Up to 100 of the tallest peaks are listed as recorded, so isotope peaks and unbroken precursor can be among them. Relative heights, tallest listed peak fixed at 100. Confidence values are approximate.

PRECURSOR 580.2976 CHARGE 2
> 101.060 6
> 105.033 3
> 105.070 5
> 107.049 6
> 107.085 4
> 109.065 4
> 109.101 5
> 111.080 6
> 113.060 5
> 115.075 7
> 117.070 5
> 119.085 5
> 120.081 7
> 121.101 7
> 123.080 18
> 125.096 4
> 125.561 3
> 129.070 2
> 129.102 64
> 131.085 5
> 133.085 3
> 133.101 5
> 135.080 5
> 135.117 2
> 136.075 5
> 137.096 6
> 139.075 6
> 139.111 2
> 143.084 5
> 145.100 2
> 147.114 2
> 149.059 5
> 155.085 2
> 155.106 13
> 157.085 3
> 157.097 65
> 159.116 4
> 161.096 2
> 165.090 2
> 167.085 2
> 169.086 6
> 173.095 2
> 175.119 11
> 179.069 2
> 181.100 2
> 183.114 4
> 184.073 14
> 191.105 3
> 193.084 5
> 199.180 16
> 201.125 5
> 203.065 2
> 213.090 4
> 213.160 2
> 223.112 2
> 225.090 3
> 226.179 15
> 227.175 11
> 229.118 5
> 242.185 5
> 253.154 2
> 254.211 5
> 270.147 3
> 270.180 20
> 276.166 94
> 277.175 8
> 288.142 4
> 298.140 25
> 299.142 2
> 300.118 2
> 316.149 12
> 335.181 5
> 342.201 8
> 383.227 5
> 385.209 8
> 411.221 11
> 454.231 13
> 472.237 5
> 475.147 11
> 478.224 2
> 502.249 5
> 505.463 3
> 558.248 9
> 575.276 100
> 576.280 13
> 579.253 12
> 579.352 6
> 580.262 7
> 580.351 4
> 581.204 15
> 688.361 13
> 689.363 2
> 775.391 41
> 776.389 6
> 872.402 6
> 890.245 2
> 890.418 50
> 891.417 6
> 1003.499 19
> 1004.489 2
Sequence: [Carbamyl]-LLDSLPSDTR (confidence 0.85); something else (confidence 0.15)
PTMs: carbamylation on the N-terminus
Elemental formula: C48H82N14O19
Share of listed intensity explained: 61%
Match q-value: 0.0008
Source protein: Plasma protease C1 inhibitor (SERPING1, P05155)
Residues: 277-286
Precursor neutral mass: 1158.581 Da
Peak annotations: {"175.12": "y1+", "276.17": "y2+", "478.22": "y4+", "575.28": "y5+", "288.14": "y5++", "688.36": "y6+", "775.39": "y7+", "890.42": "y8+", "1003.50": "y9+", "502.25": "y9++", "157.10": "b1+", "270.18": "b2+", "385.21": "b3+", "472.24": "b4+", "558.25": "y5-NH3+", "872.40": "y8-H2O+", "454.23": "b4-H2O+", "129.10": "a1+", "242.19": "a2+", "203.07": "int DS", "229.12": "int LD", "298.14": "int LDS-H2O", "300.12": "int PSD", "316.15": "int LDS", "299.14": "int LDS-H2O isotope", "576.28": "y5+ isotope", "689.36": "y6+ isotope", "776.39": "y7+ isotope", "891.42": "y8+ isotope"}

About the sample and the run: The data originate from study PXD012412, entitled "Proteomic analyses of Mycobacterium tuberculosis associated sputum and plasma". The study covers Mycobacterium tuberculosis and Homo sapiens. Proteomic survey of sputum and blood plasma from people with active tuberculosis, latent tuberculosis and healthy individuals, aiming to find biomarkers that distinguish infection outcomes. Experimental condition: material: blood plasma; extract: FASP tryptic digest. Cleaved with trypsin. Mass spectrometer: Q Exactive. Fragmentation method: HCD.